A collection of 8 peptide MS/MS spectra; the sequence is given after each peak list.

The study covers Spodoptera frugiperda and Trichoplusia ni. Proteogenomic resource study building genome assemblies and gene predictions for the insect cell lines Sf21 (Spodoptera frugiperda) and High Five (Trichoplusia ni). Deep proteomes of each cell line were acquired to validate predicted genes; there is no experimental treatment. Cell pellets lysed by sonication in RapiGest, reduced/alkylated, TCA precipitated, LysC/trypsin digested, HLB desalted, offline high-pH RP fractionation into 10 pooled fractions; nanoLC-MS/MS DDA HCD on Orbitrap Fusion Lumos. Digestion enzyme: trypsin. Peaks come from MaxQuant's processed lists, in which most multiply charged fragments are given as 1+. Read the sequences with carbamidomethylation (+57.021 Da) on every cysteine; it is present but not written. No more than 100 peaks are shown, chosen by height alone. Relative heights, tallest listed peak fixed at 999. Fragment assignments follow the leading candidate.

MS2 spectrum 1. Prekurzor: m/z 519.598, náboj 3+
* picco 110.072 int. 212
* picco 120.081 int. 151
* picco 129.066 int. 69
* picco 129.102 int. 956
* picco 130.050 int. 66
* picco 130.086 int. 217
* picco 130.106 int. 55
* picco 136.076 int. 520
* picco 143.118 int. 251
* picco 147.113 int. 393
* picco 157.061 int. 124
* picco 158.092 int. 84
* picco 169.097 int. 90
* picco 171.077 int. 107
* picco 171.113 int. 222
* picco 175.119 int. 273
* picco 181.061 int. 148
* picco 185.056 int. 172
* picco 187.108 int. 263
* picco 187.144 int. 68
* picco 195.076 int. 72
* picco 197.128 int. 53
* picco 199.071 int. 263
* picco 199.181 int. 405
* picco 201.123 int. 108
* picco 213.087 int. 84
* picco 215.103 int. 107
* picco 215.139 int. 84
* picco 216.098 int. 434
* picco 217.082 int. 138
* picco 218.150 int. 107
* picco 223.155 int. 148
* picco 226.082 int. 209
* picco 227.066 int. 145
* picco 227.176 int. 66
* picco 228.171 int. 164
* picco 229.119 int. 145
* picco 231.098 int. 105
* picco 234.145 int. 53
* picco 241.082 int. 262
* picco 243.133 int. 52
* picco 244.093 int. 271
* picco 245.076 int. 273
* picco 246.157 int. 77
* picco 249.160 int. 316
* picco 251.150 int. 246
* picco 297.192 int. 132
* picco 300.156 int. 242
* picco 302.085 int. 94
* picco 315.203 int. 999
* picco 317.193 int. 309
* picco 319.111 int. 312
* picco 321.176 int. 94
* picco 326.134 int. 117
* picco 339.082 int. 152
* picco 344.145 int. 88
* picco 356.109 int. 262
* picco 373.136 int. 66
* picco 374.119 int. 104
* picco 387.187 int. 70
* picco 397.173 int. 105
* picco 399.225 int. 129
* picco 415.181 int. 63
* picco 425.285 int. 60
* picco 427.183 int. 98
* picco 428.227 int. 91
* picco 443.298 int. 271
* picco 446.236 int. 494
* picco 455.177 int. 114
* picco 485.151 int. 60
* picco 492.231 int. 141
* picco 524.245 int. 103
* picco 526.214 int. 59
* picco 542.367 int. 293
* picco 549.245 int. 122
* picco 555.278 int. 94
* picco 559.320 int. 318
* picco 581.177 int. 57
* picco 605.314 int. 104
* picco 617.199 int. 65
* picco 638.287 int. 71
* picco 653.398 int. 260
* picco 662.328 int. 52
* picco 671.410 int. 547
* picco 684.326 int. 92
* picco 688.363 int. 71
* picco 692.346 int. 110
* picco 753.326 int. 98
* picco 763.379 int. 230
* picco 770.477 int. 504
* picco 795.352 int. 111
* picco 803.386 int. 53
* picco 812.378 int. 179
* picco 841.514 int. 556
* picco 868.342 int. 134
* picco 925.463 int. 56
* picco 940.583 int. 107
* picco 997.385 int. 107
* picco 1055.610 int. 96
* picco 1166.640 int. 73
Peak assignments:
- y1 +K, 147.113
- y2 +A, 218.150
- y3 +P, 315.203
- y4 +K, 443.298
- y5 +V, 542.367
- y6 +E, 671.410
- y7 +V, 770.477
- y8 +A, 841.514
- y9 +V, 940.583
- y10 +D, 1055.610
- b2 +NE, 244.093
- b3 +E, 373.136
- y1-H2O, 129.102
- y1-NH3, 130.086
- y2-NH3, 201.123
- y3-H2O, 297.192
- y4-H2O, 425.285
- y6-H2O, 653.398
- y11-H2O, 1166.640
- b2-H2O, 226.082
- b2-NH3, 227.066
- b3-NH3, 356.109
- b4-NH3, 485.151
- a2, 216.098
- int AVE, 300.156
- int EDV-H2O, 326.134
- int EDV, 344.145
- int EED, 374.119
- int VAVE, 399.225
- int EDVA, 415.181
- y1-H2O M+1, 130.106
Leading candidate: NEEEDVAVEVKPAK (firm, 99%)
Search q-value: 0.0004
Observed mass: 1555.772 Da
Order taken from the database: N1-E2

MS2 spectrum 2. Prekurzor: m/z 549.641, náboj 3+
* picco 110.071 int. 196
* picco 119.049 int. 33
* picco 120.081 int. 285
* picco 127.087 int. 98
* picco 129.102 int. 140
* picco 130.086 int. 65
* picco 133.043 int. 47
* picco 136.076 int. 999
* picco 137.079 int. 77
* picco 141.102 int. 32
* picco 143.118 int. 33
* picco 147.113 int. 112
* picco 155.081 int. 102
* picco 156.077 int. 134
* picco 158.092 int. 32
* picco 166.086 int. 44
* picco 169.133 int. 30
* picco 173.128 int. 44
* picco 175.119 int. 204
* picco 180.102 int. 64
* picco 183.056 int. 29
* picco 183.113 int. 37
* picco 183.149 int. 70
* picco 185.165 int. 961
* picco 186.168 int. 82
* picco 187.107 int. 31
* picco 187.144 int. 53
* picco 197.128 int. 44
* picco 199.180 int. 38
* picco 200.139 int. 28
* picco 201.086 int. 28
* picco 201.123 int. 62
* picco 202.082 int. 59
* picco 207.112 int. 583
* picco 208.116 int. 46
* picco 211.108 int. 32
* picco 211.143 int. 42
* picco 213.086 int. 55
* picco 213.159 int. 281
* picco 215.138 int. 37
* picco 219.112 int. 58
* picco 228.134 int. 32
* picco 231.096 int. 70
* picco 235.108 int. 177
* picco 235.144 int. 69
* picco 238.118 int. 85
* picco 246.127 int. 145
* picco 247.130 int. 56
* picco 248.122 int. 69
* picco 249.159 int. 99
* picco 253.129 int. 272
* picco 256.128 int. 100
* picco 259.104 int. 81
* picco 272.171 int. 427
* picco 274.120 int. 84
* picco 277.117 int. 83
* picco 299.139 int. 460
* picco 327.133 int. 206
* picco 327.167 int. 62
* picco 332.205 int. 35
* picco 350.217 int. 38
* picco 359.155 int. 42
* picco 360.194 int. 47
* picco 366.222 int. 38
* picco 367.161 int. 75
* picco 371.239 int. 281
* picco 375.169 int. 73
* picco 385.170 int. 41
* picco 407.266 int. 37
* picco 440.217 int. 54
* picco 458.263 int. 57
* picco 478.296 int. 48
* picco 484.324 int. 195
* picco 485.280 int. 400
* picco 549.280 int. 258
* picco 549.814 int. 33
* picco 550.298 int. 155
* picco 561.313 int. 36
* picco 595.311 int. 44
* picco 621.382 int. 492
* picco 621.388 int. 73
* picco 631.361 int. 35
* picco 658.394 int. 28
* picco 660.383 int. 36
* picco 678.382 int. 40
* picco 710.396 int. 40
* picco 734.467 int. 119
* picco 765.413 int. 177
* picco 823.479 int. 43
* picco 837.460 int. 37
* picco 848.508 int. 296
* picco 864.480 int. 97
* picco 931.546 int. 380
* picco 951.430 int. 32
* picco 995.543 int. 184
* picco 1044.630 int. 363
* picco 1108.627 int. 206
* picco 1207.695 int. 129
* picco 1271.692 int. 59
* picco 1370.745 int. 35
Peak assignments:
- y1 +R, 175.119
- y2 +P, 272.171
- y3 +V, 371.239
- y4 +I, 484.324
- y5 +H, 621.382
- y6 +I, 734.467
- y7 +N, 848.508
- y8 +M[Oxidation], 995.543
- y9 +L, 1108.627
- y10 +Y, 1271.692
- b2 +IV, 213.159
- y1-NH3, 158.092
- y8-CH4SO, 931.546
- y9-CH4SO, 1044.630
- y10-CH4SO, 1207.695
- a2, 185.165
- int HIV, 350.217
- int LM[Oxidation]N, 375.169
- int YYL, 440.217
- immonium H, 110.071
- immonium Y, 136.076
- immonium Y M+1, 137.079
- a2 M+1, 186.168
Leading candidate: IVYYLM[Oxidation]NIHIVPR (firm, 99%)
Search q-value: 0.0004
Observed mass: 1645.901 Da
Order taken from the database: I1-V2

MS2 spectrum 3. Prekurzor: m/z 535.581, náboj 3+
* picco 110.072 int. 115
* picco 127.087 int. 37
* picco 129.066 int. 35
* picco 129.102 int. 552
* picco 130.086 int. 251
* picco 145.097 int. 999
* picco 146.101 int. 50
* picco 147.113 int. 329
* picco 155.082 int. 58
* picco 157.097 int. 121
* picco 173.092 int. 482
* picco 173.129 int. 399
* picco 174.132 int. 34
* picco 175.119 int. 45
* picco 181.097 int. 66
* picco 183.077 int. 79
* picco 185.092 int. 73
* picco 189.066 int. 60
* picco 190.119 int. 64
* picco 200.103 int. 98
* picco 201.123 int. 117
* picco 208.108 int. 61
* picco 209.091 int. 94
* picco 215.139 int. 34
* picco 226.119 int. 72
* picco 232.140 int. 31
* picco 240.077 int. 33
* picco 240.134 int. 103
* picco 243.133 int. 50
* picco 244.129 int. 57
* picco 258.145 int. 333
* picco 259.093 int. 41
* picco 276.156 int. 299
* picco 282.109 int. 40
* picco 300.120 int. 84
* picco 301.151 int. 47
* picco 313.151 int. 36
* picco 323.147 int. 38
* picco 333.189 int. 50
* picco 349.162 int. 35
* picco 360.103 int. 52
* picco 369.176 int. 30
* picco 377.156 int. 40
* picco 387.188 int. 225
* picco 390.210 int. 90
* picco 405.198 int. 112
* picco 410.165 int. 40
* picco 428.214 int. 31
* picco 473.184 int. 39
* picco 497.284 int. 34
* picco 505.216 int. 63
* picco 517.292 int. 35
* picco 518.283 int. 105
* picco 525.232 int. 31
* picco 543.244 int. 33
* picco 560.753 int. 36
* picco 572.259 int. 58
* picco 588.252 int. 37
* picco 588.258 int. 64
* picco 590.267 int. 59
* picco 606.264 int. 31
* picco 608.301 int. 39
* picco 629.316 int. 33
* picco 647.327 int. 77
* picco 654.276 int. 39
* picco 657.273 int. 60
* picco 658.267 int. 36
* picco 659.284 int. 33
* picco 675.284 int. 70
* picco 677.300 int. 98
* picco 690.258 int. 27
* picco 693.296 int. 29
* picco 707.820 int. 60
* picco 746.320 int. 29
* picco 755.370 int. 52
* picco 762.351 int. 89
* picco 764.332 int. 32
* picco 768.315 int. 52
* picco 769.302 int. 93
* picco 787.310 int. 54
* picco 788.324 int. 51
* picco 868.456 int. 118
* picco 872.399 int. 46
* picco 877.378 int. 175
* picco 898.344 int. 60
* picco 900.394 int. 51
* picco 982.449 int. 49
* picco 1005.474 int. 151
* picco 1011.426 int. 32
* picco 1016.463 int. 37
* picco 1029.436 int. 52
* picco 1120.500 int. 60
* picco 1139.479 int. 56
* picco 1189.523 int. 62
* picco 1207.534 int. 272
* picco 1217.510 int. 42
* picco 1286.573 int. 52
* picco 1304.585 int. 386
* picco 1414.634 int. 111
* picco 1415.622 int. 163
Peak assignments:
- y1 +K, 147.113
- y2 +E, 276.156
- y3 +E, 405.198
- y4 +I, 518.283
- y5 +E, 647.327
- y6 +D, 762.351
- y7 +D, 877.378
- y8 +K, 1005.474
- y9 +D, 1120.500
- y9^2+, 560.753
- y10 +S, 1207.534
- y11 +P, 1304.585
- b2 +TA, 173.092
- b3 +Q, 301.151
- y1-H2O, 129.102
- y1-NH3, 130.086
- y2-H2O, 258.145
- y3-H2O, 387.188
- y5-H2O, 629.316
- y10-H2O, 1189.523
- y11-H2O, 1286.573
- y12-H2O, 1414.634
- y12-NH3, 1415.622
- y12-H2O^2+, 707.820
- b2-H2O, 155.082
- a2, 145.097
- int PS-CO, 157.097
- int PS, 185.092
- int AQ, 200.103
- int EI-CO, 215.139
- int QP, 226.119
- int EI, 243.133
- int DK, 244.129
- int EE, 259.093
- int PSD-H2O, 282.109
- int PSD, 300.120
- int QPS, 313.151
- int DDE, 360.103
- int PSDK, 428.214
- int PSDKD, 543.244
- int PSDKDD, 658.267
- a2 M+1, 146.101
Leading candidate: TAQPSDKDDEIEEK (firm, 99%)
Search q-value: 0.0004
Observed mass: 1603.721 Da
Order taken from the database: T1-A2

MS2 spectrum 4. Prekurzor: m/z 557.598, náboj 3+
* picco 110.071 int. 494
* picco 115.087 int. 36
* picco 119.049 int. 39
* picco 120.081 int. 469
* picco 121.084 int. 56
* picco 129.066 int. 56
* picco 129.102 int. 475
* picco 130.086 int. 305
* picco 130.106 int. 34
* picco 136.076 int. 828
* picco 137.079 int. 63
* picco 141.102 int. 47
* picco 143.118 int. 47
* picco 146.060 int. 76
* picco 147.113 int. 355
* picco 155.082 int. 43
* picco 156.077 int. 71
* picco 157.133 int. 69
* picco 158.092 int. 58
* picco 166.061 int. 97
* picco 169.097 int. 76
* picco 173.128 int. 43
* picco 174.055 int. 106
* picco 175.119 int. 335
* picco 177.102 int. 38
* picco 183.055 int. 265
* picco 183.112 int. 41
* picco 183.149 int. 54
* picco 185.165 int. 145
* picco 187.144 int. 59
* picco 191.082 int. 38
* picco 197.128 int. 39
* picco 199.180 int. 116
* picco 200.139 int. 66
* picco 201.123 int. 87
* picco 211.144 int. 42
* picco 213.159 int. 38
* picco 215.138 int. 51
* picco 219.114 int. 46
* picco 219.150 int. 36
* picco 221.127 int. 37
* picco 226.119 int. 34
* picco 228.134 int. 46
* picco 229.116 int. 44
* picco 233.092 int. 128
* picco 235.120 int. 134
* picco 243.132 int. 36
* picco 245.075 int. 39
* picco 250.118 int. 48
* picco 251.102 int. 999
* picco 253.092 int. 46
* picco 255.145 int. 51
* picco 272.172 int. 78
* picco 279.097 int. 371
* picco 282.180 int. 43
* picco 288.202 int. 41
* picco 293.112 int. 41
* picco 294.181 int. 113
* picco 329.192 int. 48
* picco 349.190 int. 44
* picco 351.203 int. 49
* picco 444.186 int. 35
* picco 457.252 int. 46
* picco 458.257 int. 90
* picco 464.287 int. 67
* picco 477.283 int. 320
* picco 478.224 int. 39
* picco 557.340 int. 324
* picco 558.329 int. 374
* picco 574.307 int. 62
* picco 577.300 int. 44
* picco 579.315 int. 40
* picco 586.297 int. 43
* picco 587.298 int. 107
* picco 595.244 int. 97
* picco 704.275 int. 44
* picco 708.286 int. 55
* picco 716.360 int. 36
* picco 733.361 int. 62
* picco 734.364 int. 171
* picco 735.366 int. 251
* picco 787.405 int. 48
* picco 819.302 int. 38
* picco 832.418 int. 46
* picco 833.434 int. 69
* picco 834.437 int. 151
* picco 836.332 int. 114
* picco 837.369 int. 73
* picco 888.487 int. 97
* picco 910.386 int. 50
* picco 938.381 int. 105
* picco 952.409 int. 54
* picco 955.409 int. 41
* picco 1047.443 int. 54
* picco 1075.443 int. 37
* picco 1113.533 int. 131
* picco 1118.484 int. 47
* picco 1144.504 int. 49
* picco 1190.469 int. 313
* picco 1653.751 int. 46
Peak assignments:
- y1 +K, 147.113
- y2 +F, 294.181
- y3 +G, 351.203
- y4 +I, 464.287
- y5 +D, 579.315
- y7 +AH, 787.405
- b7, 955.409
- y1-H2O, 129.102
- y1-NH3, 130.086
- b5-NH3, 704.275
- b7-NH3, 938.381
- b8-NH3, 1075.443
- b9-NH3, 1190.469
- b9-H2O^2+, 595.244
- immonium H, 110.071
- immonium F, 120.081
- immonium Y, 136.076
- immonium F M+1, 121.084
- y1-H2O M+1, 130.106
- immonium Y M+1, 137.079
Leading candidate: QCFREYAHDIGFK (firm, 99%)
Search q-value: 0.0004
Taxon: Spodoptera frugiperda
Observed mass: 1669.772 Da
Order taken from the database: Q1-Y6

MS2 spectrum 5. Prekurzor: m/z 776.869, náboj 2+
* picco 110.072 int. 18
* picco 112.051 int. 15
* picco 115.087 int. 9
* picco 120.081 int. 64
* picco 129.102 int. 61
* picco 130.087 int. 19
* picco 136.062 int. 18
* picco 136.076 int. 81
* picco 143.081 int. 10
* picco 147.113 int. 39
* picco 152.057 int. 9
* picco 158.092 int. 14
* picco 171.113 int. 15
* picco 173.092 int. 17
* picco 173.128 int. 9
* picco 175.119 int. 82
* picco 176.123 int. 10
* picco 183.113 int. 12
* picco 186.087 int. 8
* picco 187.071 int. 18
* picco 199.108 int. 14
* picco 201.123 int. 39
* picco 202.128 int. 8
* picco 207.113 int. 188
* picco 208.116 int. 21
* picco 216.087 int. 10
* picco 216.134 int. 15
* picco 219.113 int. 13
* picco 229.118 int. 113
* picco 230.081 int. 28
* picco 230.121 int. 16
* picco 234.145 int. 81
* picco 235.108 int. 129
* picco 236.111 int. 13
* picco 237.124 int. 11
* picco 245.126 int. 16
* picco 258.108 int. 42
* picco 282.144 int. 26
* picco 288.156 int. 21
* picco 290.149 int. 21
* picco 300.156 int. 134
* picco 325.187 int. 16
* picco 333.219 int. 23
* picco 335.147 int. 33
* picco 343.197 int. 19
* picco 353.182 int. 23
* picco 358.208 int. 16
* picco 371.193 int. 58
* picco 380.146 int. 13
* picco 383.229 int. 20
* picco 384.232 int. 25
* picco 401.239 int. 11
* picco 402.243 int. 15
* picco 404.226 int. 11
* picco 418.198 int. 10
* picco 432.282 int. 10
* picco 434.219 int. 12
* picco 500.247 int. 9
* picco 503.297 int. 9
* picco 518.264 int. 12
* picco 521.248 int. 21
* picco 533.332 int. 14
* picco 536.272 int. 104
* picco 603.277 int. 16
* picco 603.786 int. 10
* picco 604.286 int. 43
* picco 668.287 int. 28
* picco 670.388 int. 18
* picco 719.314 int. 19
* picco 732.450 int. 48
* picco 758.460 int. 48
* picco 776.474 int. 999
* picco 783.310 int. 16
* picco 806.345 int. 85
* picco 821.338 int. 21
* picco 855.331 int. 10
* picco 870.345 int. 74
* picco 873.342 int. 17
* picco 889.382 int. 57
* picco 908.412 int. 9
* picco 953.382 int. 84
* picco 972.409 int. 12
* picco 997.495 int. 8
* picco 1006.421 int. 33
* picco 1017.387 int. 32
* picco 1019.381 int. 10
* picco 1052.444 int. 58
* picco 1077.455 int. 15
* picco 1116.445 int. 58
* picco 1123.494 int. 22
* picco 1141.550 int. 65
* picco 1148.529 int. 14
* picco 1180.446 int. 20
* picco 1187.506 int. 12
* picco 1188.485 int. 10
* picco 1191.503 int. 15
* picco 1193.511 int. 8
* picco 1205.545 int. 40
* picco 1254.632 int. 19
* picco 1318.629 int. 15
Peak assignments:
- y1 +K, 147.113
- y2 +S, 234.145
- y4 +VV, 432.282
- y5 +T, 533.332
- y6 +H, 670.388
- y10, 1148.529
- y11 +G, 1205.545
- y11^2+, 603.277
- y12 +I, 1318.629
- b2 +SF, 235.108
- y1-H2O, 129.102
- y1-NH3, 130.087
- y2-H2O, 216.134
- y9-CH4SO, 997.495
- y11-CH4SO, 1141.550
- y12-CH4SO, 1254.632
- a2, 207.113
- immonium H, 110.072
- immonium F, 120.081
- a2 M+1, 208.116
- b2 M+1, 236.111
Leading candidate: SFIGSEM[Oxidation]DHTVVSK (firm, 99%)
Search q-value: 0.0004
Observed mass: 1551.723 Da
Order taken from the database: S1-F2, S5-D8

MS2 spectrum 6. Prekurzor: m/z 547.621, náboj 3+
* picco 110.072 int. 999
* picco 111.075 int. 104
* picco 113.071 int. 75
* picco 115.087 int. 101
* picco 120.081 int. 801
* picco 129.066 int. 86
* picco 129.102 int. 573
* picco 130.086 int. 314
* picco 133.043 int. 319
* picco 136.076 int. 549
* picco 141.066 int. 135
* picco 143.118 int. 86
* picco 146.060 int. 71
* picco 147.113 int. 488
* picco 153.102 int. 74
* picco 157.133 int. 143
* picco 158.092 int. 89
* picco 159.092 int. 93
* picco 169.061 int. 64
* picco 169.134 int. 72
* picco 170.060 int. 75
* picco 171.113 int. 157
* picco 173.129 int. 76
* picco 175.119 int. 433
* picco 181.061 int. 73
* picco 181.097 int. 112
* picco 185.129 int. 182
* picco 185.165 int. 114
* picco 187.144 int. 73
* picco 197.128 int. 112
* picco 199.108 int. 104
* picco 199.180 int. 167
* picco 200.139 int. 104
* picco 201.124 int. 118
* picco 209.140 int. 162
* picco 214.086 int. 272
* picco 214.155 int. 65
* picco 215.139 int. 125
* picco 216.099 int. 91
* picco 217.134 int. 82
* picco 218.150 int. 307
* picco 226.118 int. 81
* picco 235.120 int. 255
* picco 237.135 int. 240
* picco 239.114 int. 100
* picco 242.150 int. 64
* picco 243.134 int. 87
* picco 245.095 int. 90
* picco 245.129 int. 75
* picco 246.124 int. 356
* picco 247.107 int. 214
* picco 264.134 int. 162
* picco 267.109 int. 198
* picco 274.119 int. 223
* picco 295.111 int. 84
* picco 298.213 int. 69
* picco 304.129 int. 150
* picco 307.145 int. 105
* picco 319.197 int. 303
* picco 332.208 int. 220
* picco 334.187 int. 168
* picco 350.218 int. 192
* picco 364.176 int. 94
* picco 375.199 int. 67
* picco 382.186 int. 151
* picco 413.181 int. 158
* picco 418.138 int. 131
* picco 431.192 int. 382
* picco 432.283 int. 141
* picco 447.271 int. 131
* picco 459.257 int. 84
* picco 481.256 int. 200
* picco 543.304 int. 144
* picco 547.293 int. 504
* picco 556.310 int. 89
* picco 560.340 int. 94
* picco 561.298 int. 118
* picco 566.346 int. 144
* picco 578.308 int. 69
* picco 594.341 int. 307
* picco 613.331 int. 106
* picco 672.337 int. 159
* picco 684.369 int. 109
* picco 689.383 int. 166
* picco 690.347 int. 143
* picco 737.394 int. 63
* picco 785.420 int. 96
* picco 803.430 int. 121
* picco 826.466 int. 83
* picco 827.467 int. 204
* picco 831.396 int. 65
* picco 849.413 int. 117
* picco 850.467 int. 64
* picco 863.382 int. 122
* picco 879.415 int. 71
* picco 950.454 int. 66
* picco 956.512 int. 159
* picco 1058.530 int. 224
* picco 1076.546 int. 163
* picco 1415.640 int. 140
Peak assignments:
- y1 +K, 147.113
- y2 +A, 218.150
- y3 +T, 319.197
- y4 +I, 432.283
- y5 +Q, 560.340
- y6 +E, 689.383
- y7 +C, 849.413
- y8 +T, 950.454
- b2 +FP, 245.129
- b3 +H, 382.186
- b4 +V, 481.256
- b5 +I, 594.341
- y1-H2O, 129.102
- y1-NH3, 130.086
- y2-H2O, 200.139
- y2-NH3, 201.124
- y7-H2O, 831.396
- y12-NH3^2+, 690.347
- b3-H2O, 364.176
- a2, 217.134
- a5, 566.346
- int PHV, 334.187
- int HVI, 350.218
- int CEQ, 418.138
- int PHVI, 447.271
- immonium H, 110.072
- immonium F, 120.081
- immonium C(cam), 133.043
- immonium H M+1, 111.075
Leading candidate: FPHVIPTCEQITAK (firm, 99%)
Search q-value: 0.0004
Observed mass: 1639.841 Da
Order taken from the database: F1-P2

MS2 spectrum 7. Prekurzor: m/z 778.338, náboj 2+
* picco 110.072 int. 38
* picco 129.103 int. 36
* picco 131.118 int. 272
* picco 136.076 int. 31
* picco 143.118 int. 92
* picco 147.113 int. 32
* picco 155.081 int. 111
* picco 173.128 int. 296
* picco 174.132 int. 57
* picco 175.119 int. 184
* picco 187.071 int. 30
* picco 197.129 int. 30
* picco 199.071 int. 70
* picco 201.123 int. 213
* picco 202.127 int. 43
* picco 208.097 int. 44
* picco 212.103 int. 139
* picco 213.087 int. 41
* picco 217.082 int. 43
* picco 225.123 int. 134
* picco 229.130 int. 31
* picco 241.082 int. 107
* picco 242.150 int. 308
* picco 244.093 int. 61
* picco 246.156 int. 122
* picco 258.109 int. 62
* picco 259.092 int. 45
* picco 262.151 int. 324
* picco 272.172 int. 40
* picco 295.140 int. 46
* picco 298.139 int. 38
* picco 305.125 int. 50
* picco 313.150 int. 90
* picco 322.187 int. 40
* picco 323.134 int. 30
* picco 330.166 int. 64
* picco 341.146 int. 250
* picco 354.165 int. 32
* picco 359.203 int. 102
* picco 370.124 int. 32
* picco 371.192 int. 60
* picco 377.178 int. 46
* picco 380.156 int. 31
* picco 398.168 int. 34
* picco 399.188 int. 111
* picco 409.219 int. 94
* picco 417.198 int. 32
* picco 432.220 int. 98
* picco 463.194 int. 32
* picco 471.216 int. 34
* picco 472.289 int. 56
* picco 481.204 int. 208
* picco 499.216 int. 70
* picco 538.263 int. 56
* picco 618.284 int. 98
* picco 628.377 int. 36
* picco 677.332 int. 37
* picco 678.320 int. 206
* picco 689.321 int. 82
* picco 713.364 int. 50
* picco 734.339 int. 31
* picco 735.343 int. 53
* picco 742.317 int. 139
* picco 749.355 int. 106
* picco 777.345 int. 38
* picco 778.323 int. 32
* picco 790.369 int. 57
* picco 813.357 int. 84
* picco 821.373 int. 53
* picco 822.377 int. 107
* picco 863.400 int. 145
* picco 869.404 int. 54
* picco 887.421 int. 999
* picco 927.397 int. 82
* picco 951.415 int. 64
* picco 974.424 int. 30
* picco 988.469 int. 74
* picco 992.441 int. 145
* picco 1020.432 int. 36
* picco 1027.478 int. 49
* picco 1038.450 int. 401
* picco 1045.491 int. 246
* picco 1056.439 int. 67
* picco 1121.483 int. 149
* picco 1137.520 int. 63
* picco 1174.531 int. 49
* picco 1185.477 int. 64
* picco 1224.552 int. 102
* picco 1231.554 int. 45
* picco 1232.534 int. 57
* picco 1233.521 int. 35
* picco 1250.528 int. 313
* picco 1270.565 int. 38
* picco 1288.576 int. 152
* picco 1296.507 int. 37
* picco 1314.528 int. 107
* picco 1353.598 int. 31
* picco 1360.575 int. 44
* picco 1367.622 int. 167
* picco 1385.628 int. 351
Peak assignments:
- y1 +R, 175.119
- y2 +F, 322.187
- y3 +S, 409.219
- y4 +E, 538.263
- y6 +GM[Oxidation], 742.317
- y7 +A, 813.357
- y8 +N, 927.397
- y9 +E, 1056.439
- y10 +E, 1185.477
- y11 +E, 1314.528
- b2 +LQ, 242.150
- b3 +E, 371.192
- y6-CH4SO, 678.320
- y7-CH4SO, 749.355
- y8-CH4SO, 863.400
- y9-CH4SO, 992.441
- y10-CH4SO, 1121.483
- y11-CH4SO, 1250.528
- y11-H2O, 1296.507
- b2-NH3, 225.123
- b3-NH3, 354.165
Leading candidate: LQEEENAGM[Oxidation]ESFR (firm, 99%)
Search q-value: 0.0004
Taxon: Spodoptera frugiperda
Observed mass: 1554.661 Da
Order taken from the database: L1-Q2, G8-M9

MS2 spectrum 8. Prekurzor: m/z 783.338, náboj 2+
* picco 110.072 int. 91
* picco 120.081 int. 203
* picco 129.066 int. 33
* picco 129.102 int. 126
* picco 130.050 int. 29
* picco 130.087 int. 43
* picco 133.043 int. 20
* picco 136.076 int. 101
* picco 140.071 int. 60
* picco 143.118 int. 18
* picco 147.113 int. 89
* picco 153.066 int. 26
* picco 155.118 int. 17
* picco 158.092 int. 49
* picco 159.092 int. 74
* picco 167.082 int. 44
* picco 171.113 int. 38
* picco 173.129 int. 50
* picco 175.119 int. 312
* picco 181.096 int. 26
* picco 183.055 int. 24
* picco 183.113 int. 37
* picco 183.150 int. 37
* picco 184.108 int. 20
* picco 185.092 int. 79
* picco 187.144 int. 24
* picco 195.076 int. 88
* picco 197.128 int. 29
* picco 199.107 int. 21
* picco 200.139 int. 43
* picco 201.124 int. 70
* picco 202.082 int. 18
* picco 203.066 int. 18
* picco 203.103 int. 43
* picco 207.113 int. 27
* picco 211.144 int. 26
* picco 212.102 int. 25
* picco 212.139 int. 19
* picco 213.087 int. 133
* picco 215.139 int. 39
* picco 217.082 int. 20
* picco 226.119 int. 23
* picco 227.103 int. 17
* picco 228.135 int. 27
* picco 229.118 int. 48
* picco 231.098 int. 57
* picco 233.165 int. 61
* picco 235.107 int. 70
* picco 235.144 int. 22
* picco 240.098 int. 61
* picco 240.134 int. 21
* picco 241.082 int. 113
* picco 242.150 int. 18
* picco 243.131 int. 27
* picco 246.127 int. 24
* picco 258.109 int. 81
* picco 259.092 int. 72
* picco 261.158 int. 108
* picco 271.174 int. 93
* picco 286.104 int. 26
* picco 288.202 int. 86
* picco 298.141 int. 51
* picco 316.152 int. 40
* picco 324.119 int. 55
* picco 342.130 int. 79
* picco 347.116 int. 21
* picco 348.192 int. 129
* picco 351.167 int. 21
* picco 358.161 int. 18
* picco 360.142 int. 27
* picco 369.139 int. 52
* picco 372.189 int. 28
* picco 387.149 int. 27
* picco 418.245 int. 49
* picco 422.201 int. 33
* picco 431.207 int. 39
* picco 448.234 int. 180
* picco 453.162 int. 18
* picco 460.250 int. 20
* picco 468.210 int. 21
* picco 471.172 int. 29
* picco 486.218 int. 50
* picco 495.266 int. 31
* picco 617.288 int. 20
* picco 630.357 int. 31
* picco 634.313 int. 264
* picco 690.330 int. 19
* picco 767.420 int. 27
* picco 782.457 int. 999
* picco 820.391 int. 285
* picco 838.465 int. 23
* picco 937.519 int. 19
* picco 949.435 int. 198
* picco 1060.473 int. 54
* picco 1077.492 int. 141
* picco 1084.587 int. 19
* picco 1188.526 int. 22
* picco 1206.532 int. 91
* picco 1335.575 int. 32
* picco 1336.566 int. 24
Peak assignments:
- y1 +R, 175.119
- y2 +I, 288.202
- y3 +C, 448.234
- y4 +W, 634.313
- y5 +W, 820.391
- y6 +E, 949.435
- y7 +Q, 1077.492
- y8 +E, 1206.532
- y9 +E, 1335.575
- b2 +ET, 231.098
- b3 +E, 360.142
- y1-NH3, 158.092
- y2-NH3, 271.174
- y3-NH3, 431.207
- y4-NH3, 617.288
- y7-NH3, 1060.473
- y8-H2O, 1188.526
- b2-H2O, 213.087
- b3-H2O, 342.130
- b4-H2O, 471.172
- a2, 203.103
- int EQ-H2O, 240.098
- int EE-H2O, 241.082
- int EQ, 258.109
- int EE, 259.092
- int WC, 347.116
- int EEQ-H2O, 369.139
- int EEQ, 387.149
- immonium C(cam), 133.043
- immonium W, 159.092
Leading candidate: ETEEQEWWCIR (firm, 99%)
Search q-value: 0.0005
Observed mass: 1564.661 Da
Order taken from the database: E1-T2